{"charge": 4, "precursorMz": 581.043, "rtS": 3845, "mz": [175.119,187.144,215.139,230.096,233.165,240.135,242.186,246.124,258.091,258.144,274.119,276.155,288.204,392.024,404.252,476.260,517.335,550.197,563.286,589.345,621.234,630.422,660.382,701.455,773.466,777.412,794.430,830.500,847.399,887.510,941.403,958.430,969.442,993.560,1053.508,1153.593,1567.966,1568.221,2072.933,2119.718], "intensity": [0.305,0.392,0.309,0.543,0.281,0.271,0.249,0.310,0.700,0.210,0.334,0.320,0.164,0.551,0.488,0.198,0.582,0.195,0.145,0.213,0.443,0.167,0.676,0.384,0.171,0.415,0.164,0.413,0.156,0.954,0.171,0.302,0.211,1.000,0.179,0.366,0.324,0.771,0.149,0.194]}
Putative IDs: {"QYKFDEFLPC[Carbamidomethyl]YEAILKEK": "99%"}
Modified residues: carbamidomethylation on C10 | Theoretical neutral mass: 2320.1450 Da | Bond coverage: 9 of 17 | Neutral mass: 2320.143 Da
Peak annotations:
y(2)-H2O	258.144
b(2)-H2O	274.119
y(2)	276.155
y(3)	404.252
y(4)	517.335
internal PC[Carbamidomethyl]YE	550.197
internal PC[Carbamidomethyl]YEA	621.234
y(5)	630.422
y(6)	701.455
y(7)	830.500
b(7)-NH3	941.403
b(7)	958.430
y(8)	993.560
b(8)-H2O	1053.508
y(9)	1153.593

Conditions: Organism: Schistosoma mansoni. Protease: trypsin.